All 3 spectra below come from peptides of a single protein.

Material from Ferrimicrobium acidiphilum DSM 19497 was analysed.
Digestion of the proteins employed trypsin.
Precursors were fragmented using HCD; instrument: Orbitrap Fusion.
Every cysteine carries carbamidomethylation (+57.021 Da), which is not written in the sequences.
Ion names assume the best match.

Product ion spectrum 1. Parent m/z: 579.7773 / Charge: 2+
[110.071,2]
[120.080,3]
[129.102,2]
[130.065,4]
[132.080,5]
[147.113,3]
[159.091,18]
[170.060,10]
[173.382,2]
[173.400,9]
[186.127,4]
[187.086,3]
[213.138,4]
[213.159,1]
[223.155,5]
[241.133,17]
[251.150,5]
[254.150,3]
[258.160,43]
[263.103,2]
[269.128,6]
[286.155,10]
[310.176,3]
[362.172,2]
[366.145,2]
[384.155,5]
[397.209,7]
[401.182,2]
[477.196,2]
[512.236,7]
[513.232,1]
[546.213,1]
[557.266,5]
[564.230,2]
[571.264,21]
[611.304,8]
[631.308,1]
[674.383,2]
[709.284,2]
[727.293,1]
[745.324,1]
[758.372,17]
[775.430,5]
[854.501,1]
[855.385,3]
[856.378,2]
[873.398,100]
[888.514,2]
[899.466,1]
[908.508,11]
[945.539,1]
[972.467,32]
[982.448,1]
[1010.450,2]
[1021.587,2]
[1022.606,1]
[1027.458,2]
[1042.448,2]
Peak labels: 147.11 = y1 +K | 310.18 = y2 +Y | 397.21 = y3 +S | 512.24 = y4 +D | 611.30 = y5 +V | 758.37 = y6 +F | 873.40 = y7 +D | 972.47 = y8 +V | 286.16 = b2 +WV | 401.18 = b3 +D | 129.10 = y1-H2O | 855.39 = y7-H2O | 856.38 = y7-NH3 | 258.16 = a2 | 571.26 = prec-NH3 2+ | 263.10 = internal DF | 362.17 = internal VDF | 477.20 = internal DFVD | 120.08 = imm(F) | 159.09 = imm(W)
Likeliest peptide: WVDFVDSYK (confident)

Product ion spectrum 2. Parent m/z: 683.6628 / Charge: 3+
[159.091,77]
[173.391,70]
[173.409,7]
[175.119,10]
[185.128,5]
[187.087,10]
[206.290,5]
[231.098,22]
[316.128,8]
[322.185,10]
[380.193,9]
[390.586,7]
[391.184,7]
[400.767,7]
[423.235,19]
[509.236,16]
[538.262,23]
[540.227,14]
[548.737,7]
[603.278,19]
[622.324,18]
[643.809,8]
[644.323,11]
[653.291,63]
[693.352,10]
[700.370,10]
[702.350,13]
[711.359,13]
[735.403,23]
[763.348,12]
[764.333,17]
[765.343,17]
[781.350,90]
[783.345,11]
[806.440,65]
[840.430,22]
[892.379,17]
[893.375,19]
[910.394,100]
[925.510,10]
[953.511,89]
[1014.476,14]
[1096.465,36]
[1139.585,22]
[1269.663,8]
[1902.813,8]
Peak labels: 175.12 = y1 +R | 322.19 = y2 +F | 423.24 = y3 +T | 538.26 = y4 +D | 653.29 = y5 +D | 781.35 = y6 +Q | 910.39 = y7 +E | 1096.47 = y8 +W | 548.74 = y8 2+ | 380.19 = b3 +LEH | 509.24 = b4 +E | 622.32 = b5 +I | 735.40 = b6 +L | 806.44 = b7 +A | 953.51 = b8 +F | 1139.59 = b9 +W | 892.38 = y7-H2O | 893.38 = y7-NH3 | 540.23 = y8-NH3 2+ | 925.51 = a8 | 185.13 = internal LA | 316.13 = internal WE | 159.09 = imm(W)
Likeliest peptide: LEHEILAFWEQDDTFR (confident)

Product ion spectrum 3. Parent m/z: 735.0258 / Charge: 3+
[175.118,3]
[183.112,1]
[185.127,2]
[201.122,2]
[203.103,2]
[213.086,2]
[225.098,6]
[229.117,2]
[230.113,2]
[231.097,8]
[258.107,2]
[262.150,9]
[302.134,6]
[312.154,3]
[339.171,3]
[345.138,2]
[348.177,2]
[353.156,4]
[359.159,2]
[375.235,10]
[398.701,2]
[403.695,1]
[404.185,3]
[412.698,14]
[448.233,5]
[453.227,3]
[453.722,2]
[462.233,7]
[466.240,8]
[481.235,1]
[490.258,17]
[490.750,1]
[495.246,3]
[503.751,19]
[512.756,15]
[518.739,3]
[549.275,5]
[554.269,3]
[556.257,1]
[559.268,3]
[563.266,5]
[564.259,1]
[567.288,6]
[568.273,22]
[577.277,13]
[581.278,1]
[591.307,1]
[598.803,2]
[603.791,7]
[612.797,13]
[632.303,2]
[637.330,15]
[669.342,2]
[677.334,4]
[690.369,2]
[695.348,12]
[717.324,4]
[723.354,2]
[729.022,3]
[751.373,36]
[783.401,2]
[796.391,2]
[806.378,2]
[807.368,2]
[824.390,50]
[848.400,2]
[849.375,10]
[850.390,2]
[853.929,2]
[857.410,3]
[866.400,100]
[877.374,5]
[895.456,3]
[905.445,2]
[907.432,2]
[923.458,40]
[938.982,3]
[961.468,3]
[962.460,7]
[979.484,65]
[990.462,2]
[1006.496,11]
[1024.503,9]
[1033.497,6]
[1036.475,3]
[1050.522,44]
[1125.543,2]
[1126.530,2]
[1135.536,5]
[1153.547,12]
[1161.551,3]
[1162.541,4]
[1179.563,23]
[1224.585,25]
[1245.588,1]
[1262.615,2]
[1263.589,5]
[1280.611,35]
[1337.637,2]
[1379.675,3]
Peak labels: 175.12 = y1 +R | 262.15 = y2 +S | 375.24 = y3 +L | 490.26 = y4 +D | 637.33 = y5 +F | 751.37 = y6 +N | 866.40 = y7 +D | 979.48 = y8 +L | 1050.52 = y9 +A | 1179.56 = y10 +E | 1280.61 = y11 +T | 1379.68 = y12 +V | 225.10 = b2 +SH | 353.16 = b3 +Q | 466.24 = b4 +L | 567.29 = b5 +T | 695.35 = b6 +Q | 348.18 = b6 2+ | 824.39 = b7 +E | 412.70 = b7 2+ | 923.46 = b8 +V | 462.23 = b8 2+ | 1024.50 = b9 +T | 512.76 = b9 2+ | 1153.55 = b10 +E | 577.28 = b10 2+ | 1224.59 = b11 +A | 612.80 = b11 2+ | 669.34 = b12 2+ +L | 857.41 = b15 2+ +DNF | 849.38 = y7-NH3 | 961.47 = y8-H2O | 962.46 = y8-NH3 | 1033.50 = y9-NH3 | 1161.55 = y10-H2O | 1162.54 = y10-NH3 | 581.28 = y10-H2O 2+ | 1263.59 = y11-NH3 | 448.23 = b4-H2O | 549.28 = b5-H2O | 677.33 = b6-H2O | 339.17 = b6-H2O 2+ | 806.38 = b7-H2O | 807.37 = b7-NH3 | 403.70 = b7-H2O 2+ | 404.19 = b7-NH3 2+ | 905.45 = b8-H2O | 453.23 = b8-H2O 2+ | 453.72 = b8-NH3 2+ | 1006.50 = b9-H2O | 503.75 = b9-H2O 2+ | 1135.54 = b10-H2O | 568.27 = b10-H2O 2+ | 603.79 = b11-H2O 2+ | 796.39 = a7 | 895.46 = a8 | 729.02 = prec-H2O 3+ | 183.11 = internal VT-H2O | 185.13 = internal AL | 201.12 = internal VT | 203.10 = internal TE-CO | 213.09 = internal TE-H2O | 229.12 = internal EV | 230.11 = internal TQ | 231.10 = internal TE | 258.11 = internal QE | 302.13 = internal TEA
Likeliest peptide: SHQLTQEVTEALDNFDLSR (confident)

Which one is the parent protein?
Isoleucine--tRNA ligase (ileS, A0A0D8FWJ5).

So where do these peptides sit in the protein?
LEHEILAFWEQDDTFR (22-37), WVDFVDSYK (151-159), SHQLTQEVTEALDNFDLSR (715-733).

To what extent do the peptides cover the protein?
covered=44; length=1070 residues; coverage=4%